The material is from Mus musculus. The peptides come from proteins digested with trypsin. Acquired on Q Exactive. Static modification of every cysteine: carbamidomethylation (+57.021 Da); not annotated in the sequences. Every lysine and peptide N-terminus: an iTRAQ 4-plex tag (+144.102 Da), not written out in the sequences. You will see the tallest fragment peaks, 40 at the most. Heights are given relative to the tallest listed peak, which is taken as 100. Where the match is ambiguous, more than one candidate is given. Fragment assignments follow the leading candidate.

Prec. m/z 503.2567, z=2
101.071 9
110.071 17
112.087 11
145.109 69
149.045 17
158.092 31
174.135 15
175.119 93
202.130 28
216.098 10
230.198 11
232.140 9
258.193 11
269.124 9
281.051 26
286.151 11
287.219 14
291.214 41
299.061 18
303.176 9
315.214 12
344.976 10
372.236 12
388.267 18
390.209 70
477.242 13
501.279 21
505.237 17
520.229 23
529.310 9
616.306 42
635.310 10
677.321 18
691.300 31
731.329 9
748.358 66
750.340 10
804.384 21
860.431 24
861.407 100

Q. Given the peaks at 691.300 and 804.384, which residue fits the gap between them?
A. The residue matching the gap of 113.084 is leucine or isoleucine (L/I), residue mass 113.084.

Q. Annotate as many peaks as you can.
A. 175.119 (y1), 390.209 (y3), 145.109 (intact tag), 616.306 (b5), 691.300 (y6), 158.092 (y1-NH3), 202.130 (b1), 804.384 (y7), 501.279 (b4), 505.237 (y4), 174.135 (a1), 287.219 (a2), 315.214 (b2), 372.236 (b3), 112.087 (Imm-R-NH3), 286.151 (y2-NH3), 216.098 (int SQ), 101.071 (Imm-Q), 303.176 (y2)

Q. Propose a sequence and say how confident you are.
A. GLGEDSQR, 99%

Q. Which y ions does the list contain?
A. y1, y2, y3, y4, y6 and y7.

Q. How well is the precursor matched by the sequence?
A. Calculated m/z 503.2577 implies an error of -2.0 ppm.

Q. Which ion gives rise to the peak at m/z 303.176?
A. m/z 303.176 = y2; the last 2 residues (QR), charge 1+.

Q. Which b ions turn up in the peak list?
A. b1, b2, b3, b4 and b5.